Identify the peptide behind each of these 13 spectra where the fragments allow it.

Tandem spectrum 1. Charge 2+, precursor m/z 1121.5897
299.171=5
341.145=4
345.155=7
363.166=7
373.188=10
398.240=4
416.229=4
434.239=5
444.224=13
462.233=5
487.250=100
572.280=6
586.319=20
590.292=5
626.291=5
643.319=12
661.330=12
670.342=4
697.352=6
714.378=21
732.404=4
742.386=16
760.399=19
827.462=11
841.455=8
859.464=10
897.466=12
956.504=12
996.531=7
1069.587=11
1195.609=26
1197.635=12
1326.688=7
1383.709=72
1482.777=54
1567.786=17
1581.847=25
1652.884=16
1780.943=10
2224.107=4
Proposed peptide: GFGTVQAVVGEQIEIQVPNEK (99%)
Molecular formula: C99H160N26O33 | Explained intensity: 85% | Bonds covered: 14 of 20 | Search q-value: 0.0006
Peak annotations: y4 = 487.25; y5 = 586.32; y6 = 714.38; y7 = 827.46; y8 = 956.50; y9 = 1069.59; y10 = 1197.64; y11 = 1326.69; y12 = 1383.71; y13 = 1482.78; y14 = 1581.85; y15 = 1652.88; y16 = 1780.94; b4 = 363.17; b5 = 462.23; b6 = 590.29; b7 = 661.33; b8 = 760.40; b9 = 859.46; y6-17 = 697.35; b4-18 = 345.16; b5-18 = 444.22; b6-18 = 572.28; b7-18 = 643.32; b8-18 = 742.39; b9-18 = 841.46; a5 = 434.24; a8 = 732.40; internal VQA = 299.17; internal PNE = 341.15; internal VQAV = 398.24

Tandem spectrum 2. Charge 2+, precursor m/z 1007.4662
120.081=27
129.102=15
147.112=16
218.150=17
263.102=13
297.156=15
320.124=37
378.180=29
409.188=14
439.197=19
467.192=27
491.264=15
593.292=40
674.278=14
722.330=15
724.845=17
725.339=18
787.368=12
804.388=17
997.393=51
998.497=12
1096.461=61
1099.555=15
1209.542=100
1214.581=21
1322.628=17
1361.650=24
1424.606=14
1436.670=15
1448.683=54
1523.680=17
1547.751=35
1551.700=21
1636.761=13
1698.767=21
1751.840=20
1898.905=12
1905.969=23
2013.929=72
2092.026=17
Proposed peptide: DFGFVSFDTHEAAVIC[Carbamidomethyl]AK (90%)
Molecular formula: C91H132N22O28S | Explained intensity: 52% | Bonds covered: 13 of 17 | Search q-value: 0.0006
Peak annotations: y1 = 147.11; y2 = 218.15; y3 = 378.18; y4 = 491.26; y10 = 1099.56; y11 = 1214.58; y12 = 1361.65; y13 = 1448.68; y13^2 = 724.85; y14 = 1547.75; y16 = 1751.84; y17 = 1898.91; b2 = 263.10; b3 = 320.12; b4 = 467.19; b13 = 1424.61; b14 = 1523.68; b15 = 1636.76; y1-18 = 129.10; a4 = 439.20; parent = 2013.93; immonium F = 120.08

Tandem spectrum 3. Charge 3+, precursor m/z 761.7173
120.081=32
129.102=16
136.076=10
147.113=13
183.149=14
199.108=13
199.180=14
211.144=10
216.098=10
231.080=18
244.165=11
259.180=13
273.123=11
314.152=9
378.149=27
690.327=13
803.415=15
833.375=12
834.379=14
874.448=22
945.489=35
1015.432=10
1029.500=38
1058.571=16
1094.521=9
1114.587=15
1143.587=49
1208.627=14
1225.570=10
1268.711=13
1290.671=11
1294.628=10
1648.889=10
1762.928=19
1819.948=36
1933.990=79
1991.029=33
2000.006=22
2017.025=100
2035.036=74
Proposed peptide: GSAAAETNPSEPLLAALEESTPK (90%)
Molecular formula: C97H159N25O38 | Explained intensity: 20% | Bonds covered: 9 of 22 | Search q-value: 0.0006
Peak annotations: y1 = 147.11; y2 = 244.17; y6 = 690.33; y7 = 803.42; y8 = 874.45; y9 = 945.49; y10 = 1058.57; y12 = 1268.71; b3 = 216.10; b11 = 1015.43; b13 = 1225.57; y1-18 = 129.10

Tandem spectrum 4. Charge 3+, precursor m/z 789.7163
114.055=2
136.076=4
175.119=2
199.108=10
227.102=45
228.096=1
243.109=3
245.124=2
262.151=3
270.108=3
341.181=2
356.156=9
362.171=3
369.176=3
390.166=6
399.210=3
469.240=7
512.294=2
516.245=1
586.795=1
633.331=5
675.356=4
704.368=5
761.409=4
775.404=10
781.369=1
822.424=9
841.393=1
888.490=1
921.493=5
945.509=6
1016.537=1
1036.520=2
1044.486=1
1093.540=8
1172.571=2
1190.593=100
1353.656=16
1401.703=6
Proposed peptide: [Acetyl]-ANQLYGYNPSSNAGIAAGSNLSR (99%)
Molecular formula: C100H155N31O36 | Explained intensity: 21% | Bonds covered: 12 of 22 | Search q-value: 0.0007
Peak annotations: y1 = 175.12; y2 = 262.15; y6 = 633.33; y7 = 704.37; y8 = 775.40; y9 = 888.49; y10 = 945.51; y15 = 1401.70; b1 = 114.06; b2 = 228.10; b3 = 356.16; b4 = 469.24; y2-17 = 245.12; internal NAG = 243.11; immonium Y = 136.08

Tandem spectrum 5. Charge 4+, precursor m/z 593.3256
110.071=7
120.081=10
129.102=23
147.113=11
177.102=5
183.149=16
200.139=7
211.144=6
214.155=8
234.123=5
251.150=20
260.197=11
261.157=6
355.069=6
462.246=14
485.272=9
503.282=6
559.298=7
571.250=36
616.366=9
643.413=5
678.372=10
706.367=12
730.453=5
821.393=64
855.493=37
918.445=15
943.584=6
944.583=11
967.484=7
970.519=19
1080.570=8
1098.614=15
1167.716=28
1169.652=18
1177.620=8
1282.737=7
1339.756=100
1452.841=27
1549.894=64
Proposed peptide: LHPGGPFDPLGLAKDPDQAAILK (99%)
Molecular formula: C109H172N28O31 | Explained intensity: 81% | Bonds covered: 15 of 22 | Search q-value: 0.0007
Peak annotations: y1 = 147.11; y2 = 260.20; y6 = 643.41; y8 = 855.49; y9 = 970.52; y10 = 1098.61; y11 = 1169.65; y12 = 1282.74; y13 = 1339.76; y14 = 1452.84; y15 = 1549.89; b2 = 251.15; b5 = 462.25; b6 = 559.30; b7 = 706.37; b8 = 821.39; b9 = 918.45; y1-18 = 129.10; a7 = 678.37; internal PL-28 = 183.15; internal AK = 200.14; internal PL = 211.14; internal PGGPFD = 571.25; immonium H = 110.07; immonium F = 120.08

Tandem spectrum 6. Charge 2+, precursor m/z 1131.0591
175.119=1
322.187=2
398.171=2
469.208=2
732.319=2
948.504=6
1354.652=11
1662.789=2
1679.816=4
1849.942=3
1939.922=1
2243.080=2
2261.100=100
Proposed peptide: SYFALPLDYQDFPRPEFR (90%)
Molecular formula: C108H149N25O29 | Explained intensity: 96% | Bonds covered: 7 of 17 | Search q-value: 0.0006
Peak annotations: y1 = 175.12; y2 = 322.19; y7 = 948.50; y10 = 1354.65; y13 = 1679.82; b3 = 398.17; b4 = 469.21; b16 = 1939.92; y13-17 = 1662.79; parent = 2261.10; internal PLDYQD = 732.32

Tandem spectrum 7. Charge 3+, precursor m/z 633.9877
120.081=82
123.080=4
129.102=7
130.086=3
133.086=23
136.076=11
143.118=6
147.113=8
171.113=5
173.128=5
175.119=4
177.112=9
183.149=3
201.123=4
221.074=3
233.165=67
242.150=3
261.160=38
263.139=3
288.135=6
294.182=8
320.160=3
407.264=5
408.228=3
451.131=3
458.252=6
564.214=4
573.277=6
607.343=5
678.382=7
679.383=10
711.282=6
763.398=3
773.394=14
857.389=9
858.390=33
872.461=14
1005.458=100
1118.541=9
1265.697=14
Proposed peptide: GLAEDIENSVVSIDWPR (90%)
Molecular formula: C83H130N22O29 | Explained intensity: 10% | Bonds covered: 7 of 16 | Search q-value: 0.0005
Peak annotations: y1 = 175.12; y3 = 458.25; y4 = 573.28; y6 = 773.39; y7 = 872.46; b2 = 171.11; b3 = 242.15; a2 = 143.12

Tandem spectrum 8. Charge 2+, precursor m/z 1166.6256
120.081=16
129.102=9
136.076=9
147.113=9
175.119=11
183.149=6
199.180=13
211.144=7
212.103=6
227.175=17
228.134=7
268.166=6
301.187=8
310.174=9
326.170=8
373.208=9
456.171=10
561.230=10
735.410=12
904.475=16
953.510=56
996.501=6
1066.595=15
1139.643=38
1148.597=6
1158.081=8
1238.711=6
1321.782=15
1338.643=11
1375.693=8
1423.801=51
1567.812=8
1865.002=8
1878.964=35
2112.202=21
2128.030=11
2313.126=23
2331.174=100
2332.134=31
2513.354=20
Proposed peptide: LIINPDNEPFLLPFASQIYK (90%)
Molecular formula: C112H170N24O30 | Explained intensity: 37% | Bonds covered: 7 of 19 | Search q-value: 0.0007
Peak annotations: y1 = 147.11; y2 = 310.17; y8 = 953.51; y9 = 1066.60; y12 = 1423.80; y16 = 1878.96; b2 = 227.18; y1-18 = 129.10; a2 = 199.18; internal PDNE = 456.17; immonium F = 120.08; immonium Y = 136.08

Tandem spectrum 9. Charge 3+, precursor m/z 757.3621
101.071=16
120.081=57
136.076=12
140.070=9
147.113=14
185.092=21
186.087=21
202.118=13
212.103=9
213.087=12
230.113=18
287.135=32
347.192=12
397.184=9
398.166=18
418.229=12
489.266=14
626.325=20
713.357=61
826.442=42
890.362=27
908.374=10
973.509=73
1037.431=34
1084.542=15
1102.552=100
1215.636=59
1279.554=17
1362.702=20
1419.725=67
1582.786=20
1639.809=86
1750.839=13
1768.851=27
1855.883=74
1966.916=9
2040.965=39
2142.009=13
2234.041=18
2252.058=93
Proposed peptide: QTGQSEGYGFIEFISHAAAEK (99%)
Molecular formula: C101H148N26O34 | Explained intensity: 89% | Bonds covered: 19 of 20 | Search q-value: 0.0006
Peak annotations: y1 = 147.11; y3 = 347.19; y4 = 418.23; y5 = 489.27; y6 = 626.33; y7 = 713.36; y8 = 826.44; y9 = 973.51; y10 = 1102.55; y11 = 1215.64; y12 = 1362.70; y13 = 1419.73; y14 = 1582.79; y15 = 1639.81; y16 = 1768.85; y17 = 1855.88; y19 = 2040.97; y20 = 2142.01; b2 = 230.11; b3 = 287.14; b9 = 908.37; y10-18 = 1084.54; y16-18 = 1750.84; y18-17 = 1966.92; b2-18 = 212.10; b2-17 = 213.09; b4-18 = 397.18; b4-17 = 398.17; b9-18 = 890.36; b10-18 = 1037.43; b12-18 = 1279.55; a1 = 101.07; a2 = 202.12; internal GQ = 186.09; immonium F = 120.08; immonium Y = 136.08

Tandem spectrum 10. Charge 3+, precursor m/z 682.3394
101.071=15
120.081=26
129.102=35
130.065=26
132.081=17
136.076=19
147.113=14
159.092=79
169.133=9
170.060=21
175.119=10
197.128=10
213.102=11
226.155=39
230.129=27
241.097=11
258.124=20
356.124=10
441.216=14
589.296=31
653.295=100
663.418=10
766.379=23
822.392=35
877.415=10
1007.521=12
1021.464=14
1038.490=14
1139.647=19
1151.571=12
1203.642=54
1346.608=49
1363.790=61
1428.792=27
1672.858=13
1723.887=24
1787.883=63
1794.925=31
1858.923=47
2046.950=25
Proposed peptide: WADDEPKPVIQLPDFM[Oxidation]K (99%)
Molecular formula: C94H141N21O28S | Explained intensity: 73% | Bonds covered: 11 of 16 | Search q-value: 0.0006
Peak annotations: y1 = 147.11; y3 = 441.22; y5 = 653.30; y6 = 766.38; y8 = 1007.52; y10 = 1203.64; y12 = 1428.79; y14 = 1672.86; y15 = 1787.88; y16 = 1858.92; b2 = 258.12; b9 = 1038.49; b10 = 1151.57; y1-18 = 129.10; y5-64 = 589.30; y7-17 = 877.42; y10-64 = 1139.65; y15-64 = 1723.89; y16-64 = 1794.93; b9-17 = 1021.46; a2 = 230.13; internal PV-28 = 169.13; internal PV = 197.13; internal PK = 226.16; internal PKPVIQ = 663.42; immonium Q = 101.07; immonium F = 120.08; immonium W = 159.09

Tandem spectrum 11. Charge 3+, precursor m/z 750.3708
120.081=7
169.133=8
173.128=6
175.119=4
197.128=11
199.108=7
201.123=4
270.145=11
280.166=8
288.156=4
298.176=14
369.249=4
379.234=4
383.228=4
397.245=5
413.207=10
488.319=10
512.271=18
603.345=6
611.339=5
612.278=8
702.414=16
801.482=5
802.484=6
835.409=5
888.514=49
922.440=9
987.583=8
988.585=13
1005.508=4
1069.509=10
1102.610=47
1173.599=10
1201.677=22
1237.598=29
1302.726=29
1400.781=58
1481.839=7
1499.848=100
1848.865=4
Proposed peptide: ISSIPEWAQPAFSGM[Oxidation]TQLNR (90%)
Molecular formula: C99H153N27O31S | Explained intensity: 19% | Bonds covered: 8 of 19 | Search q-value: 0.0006
Peak annotations: y1 = 175.12; y7 = 835.41; y8 = 922.44; y9 = 1069.51; y11 = 1237.60; y16 = 1848.87; b2 = 201.12; b3 = 288.16; y9-64 = 1005.51; y11-64 = 1173.60; b3-18 = 270.15; b4-18 = 383.23; a2 = 173.13; immonium F = 120.08

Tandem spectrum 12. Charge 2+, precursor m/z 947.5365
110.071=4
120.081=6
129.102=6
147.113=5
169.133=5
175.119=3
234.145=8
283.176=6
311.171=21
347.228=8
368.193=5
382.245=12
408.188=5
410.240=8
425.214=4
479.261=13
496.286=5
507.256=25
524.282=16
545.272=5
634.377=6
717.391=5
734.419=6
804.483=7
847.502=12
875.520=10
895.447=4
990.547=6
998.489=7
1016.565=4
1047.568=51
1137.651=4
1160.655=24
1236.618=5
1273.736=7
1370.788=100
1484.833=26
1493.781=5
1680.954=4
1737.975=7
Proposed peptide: VGGPVNPLLGDAGLSTVISK (99%)
Molecular formula: C84H144N22O27 | Explained intensity: 84% | Bonds covered: 15 of 19 | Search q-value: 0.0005
Peak annotations: y1 = 147.11; y2 = 234.15; y3 = 347.23; y6 = 634.38; y8 = 804.48; y9 = 875.52; y10 = 990.55; y11 = 1047.57; y12 = 1160.66; y13 = 1273.74; y14 = 1370.79; y15 = 1484.83; y17 = 1680.95; y18 = 1737.98; b4 = 311.17; b5 = 410.24; b6 = 524.28; b8 = 734.42; b9 = 847.50; b6-17 = 507.26; b8-17 = 717.39; a2 = 129.10; a4 = 283.18; a5 = 382.25; a6 = 496.29; internal GPVN = 368.19

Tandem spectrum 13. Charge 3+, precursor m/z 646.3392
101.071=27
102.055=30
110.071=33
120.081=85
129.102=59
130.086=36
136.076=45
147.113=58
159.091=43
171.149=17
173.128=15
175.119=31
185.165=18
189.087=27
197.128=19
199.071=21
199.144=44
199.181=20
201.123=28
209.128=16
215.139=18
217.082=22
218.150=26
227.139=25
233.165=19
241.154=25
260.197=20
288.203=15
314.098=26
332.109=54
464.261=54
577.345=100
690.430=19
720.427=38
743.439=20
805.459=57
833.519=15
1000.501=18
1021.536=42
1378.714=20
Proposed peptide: SSWVVHLM[Oxidation]LIHDGLDAK (60%)
Peak annotations: y1 = 147.11; y2 = 218.15; y12 = 1378.71; y1-18 = 129.10; y1-17 = 130.09; y2-17 = 201.12; immonium H = 110.07; immonium W = 159.09

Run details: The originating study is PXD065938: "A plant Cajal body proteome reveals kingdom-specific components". Sample source (organism): Nicotiana benthamiana. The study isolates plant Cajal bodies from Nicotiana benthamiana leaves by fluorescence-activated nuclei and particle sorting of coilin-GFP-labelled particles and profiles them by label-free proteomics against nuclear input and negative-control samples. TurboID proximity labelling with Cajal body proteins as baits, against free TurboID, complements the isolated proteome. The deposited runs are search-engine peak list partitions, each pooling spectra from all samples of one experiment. Digestion: trypsin. Fragment peaks have been charge-reduced to 1+ wherever their charge could be determined.